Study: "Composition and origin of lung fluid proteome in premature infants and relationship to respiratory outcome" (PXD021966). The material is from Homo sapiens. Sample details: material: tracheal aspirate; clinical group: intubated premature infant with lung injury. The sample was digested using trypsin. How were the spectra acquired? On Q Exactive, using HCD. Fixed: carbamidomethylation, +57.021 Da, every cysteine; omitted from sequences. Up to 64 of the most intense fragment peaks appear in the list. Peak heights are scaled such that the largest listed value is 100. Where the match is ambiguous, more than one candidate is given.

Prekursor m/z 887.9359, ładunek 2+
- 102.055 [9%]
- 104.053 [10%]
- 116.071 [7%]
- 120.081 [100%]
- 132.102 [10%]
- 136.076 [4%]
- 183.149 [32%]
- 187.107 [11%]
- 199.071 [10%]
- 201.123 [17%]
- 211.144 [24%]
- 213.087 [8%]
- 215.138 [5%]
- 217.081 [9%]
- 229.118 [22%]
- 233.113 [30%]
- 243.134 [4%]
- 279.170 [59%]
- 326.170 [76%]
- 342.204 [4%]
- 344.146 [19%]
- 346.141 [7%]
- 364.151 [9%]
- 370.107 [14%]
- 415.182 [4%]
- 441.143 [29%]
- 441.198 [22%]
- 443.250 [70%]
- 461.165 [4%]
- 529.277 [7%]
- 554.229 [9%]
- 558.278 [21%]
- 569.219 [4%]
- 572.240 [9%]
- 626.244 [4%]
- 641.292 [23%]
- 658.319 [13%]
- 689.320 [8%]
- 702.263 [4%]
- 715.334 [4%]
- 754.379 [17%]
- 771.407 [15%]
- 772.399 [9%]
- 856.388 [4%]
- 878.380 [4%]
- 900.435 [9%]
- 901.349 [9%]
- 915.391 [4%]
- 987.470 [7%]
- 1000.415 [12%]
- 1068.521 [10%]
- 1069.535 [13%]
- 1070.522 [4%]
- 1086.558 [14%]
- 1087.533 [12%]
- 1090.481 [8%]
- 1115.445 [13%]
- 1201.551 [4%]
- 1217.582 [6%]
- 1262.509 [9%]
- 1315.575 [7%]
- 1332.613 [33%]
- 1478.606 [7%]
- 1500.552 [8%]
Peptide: LEGPFNIESVMDPIDV - almost certain
Mods: none; Formula: C79H123N17O27S; Calculated mass: 1773.8495 Da; Cleavages seen: 9 of 15; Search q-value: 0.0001; Neutral mass: 1773.857 Da
Ion assignments:
120.081: imm. F
326.170: int DPI
443.250: y4+
1332.613: b12+
183.149: int PI-CO
233.113: y2+
211.144: int PI
641.292: b6-NH3+
229.118: int ID
441.198: int DPID
558.278: y5+
201.123: int ID-CO
754.379: b7-NH3+
771.407: b7+
1086.558: b10+
1069.535: b10-NH3+
658.319: b6+
187.107: int SV
199.071: int ES-H2O
104.053: imm. M
1068.521: b10-H2O+
900.435: b8+
217.081: int ES
102.055: imm. E
689.320: y6+
213.087: int DP
346.141: int VMD
987.470: b9+
1315.575: b12-NH3+
1217.582: b11+
215.138: a2+
243.134: b2+